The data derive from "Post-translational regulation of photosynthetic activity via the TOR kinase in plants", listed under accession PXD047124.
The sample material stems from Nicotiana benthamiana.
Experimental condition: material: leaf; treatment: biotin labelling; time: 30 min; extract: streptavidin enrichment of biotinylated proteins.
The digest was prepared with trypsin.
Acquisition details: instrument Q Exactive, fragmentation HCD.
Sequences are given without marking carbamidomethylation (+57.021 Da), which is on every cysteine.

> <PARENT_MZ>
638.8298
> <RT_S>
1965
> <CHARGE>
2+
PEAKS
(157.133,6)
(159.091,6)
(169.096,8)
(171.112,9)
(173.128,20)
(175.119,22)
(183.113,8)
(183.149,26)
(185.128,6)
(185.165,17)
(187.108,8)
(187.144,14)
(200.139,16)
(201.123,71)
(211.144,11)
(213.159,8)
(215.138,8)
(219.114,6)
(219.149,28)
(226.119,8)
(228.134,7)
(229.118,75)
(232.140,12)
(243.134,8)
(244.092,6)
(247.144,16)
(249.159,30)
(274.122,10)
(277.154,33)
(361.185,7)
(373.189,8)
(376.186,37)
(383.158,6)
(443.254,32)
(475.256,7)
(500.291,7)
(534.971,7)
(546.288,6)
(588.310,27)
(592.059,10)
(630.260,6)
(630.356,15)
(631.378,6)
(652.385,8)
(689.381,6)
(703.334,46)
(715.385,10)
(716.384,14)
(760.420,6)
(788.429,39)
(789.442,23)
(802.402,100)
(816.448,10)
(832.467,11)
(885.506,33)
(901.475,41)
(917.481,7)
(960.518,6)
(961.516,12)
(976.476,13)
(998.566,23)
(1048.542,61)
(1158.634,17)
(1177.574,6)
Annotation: y1 175.119; y2 232.140; y3 361.185; y5 588.310; y6 703.334; y7 802.402; y8 901.475; y9 1048.542; y10 1177.574; b2 229.118; b3 376.186; b4 475.256; a2 201.123; internal NL-CO 200.139; internal LE-CO 215.138; internal FV-CO 219.149; internal NL 228.134; internal LE 243.134; internal FV 247.144
Candidates:
1. VEFVVDNLEGR: 0.99
Modifications: none
Monoisotopic mass: 1275.6459 Da
Share of listed intensity explained: 51%
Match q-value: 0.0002